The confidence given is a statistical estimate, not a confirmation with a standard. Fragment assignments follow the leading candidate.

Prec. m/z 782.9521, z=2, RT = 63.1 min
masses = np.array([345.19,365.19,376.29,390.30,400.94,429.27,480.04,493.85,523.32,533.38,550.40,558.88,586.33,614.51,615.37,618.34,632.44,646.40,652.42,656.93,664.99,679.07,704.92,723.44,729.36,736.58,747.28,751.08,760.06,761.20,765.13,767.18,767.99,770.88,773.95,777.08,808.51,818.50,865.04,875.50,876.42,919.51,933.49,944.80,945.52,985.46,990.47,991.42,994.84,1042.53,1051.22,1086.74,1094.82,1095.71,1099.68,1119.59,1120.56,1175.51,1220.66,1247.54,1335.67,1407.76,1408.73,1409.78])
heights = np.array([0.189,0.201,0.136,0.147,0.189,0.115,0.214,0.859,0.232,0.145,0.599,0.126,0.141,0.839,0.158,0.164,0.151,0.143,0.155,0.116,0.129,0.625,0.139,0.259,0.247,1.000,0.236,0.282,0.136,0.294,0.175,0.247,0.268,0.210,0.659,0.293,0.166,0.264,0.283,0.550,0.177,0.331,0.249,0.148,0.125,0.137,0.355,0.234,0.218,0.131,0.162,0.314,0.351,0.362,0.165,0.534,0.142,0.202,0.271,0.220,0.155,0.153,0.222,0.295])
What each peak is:
b1	345.19
y1	376.29
b3	533.38
a4	618.34
y3	632.44
b4	646.40
b5-H2O	729.36
b5	747.28
prec-H2O^2	773.95
y5	818.50
y6	919.51
b7	933.49
y8	1119.59
y8 isotope	1120.56
y9	1220.66
What it could be:
* [TMT6plex]-DTSITGELE[Methyl]K[TMT6plex] (fairly confident, 85%)
Modified residues: a TMT 6/10/11-plex tag on the N-terminus, methylation on E9 and a TMT 6/10/11-plex tag on K10
Molecular formula: C62[13C]8H119N13[15N]2O24
Calculated monoisotopic mass: 1563.8761 Da
Precursor error: +8.6 ppm
Backbone bonds with an ion: 7 of 9
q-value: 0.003
Protein match: Myosin-11 (MYH11, P35749)

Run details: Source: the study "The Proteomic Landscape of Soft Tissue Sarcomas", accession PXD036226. The sample was prepared from Homo sapiens. Protease for the digest: trypsin. Peptides were fragmented with CID and the spectra were recorded on Orbitrap Fusion Lumos. Low-resolution MS/MS; allow 0.5 m/z on fragment masses.